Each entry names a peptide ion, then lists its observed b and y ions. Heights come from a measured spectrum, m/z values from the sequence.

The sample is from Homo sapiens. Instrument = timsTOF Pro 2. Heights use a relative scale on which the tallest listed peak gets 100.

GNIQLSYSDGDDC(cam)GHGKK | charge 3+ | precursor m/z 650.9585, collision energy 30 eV
401.187;48 y(7)++,413.214;35 b(4),487.211;19 y(9)++,669.773;55 y(12)++,686.340;32 y(6),
713.289;25 y(13)++,769.831;100 y(14)++,833.860;90 y(15)++,1088.443;20 y(10)

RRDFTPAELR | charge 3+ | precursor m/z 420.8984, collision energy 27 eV
288.203;100 y(2),293.171;80 y(5)++,338.680;43 b(5)++,387.206;32 b(6)++,417.246;49 y(3),
422.725;67 b(7)++,487.246;73 b(8)++,488.283;52 y(4),585.336;67 y(5)

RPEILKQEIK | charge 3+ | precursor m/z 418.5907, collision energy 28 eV
195.123;60 y(3)++,254.161;8 b(2),260.197;18 y(2),383.204;75 b(3),389.239;38 y(3),
433.266;34 b(7)++,496.288;18 b(4),497.788;44 b(8)++,517.298;24 y(4),609.372;100 b(5),
645.393;33 y(5),737.467;44 b(6),994.568;28 b(8),1000.604;8 y(8)

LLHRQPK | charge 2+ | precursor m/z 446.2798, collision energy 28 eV
364.234;10 b(3),520.335;23 b(4),528.325;46 y(4),648.394;69 b(5),665.384;100 y(5),
778.468;11 y(6)

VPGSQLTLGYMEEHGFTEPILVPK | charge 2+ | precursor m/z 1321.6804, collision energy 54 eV
456.318;45 y(4),666.455;17 y(6),796.456;76 b(8),1100.635;50 y(10),1147.582;17 b(11),
1276.624;84 b(12),1495.779;84 y(13),1542.726;97 b(14),1626.820;100 y(14)

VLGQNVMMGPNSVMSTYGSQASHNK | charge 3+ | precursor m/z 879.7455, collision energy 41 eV
261.156;9 y(2),398.215;54 y(3),414.702;33 y(8)++,485.247;29 y(4),496.233;100 y(9)++,
512.283;20 b(5),556.284;49 y(5),590.273;51 y(11)++,611.351;45 b(6),655.793;37 y(12)++,
684.342;70 y(6),742.392;10 b(7),771.374;53 y(7),828.396;32 y(8),854.391;54 y(16)++,
873.432;9 b(8),882.902;95 y(17)++,930.454;55 b(9),948.422;39 y(18)++,991.459;21 y(9),
1013.943;44 y(19)++,1063.477;50 y(20)++,1092.507;27 y(10),1120.498;86 y(21)++,1179.539;18 y(11),
1213.038;9 y(23)++,1228.581;45 b(12),1310.579;23 y(12),1327.650;11 b(13),1409.648;41 y(13),
1496.680;29 y(14)

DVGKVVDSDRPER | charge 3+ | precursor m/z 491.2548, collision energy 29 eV
272.124;17 b(3),279.161;21 y(4)++,336.675;8 y(5)++,380.191;37 y(6)++,401.214;33 y(3),
437.704;17 y(7)++,487.239;70 y(8)++,499.287;9 b(5),536.275;2 b(10)++,536.773;100 y(9)++,
557.315;8 y(4),600.820;15 y(10)++,629.331;64 y(11)++,672.342;8 y(5),713.383;8 b(7),
759.374;11 y(6),800.415;7 b(8),874.401;11 y(7),915.442;4 b(9),973.470;2 y(8)

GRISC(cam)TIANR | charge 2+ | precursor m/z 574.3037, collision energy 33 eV
360.199;45 y(3),414.246;29 b(4),473.283;22 y(4),574.277;100 b(5),574.331;51 y(5),
675.324;95 b(6),734.361;45 y(6),788.408;57 b(7),821.393;41 y(7),859.445;28 b(8),
934.477;11 y(8),973.488;38 b(9)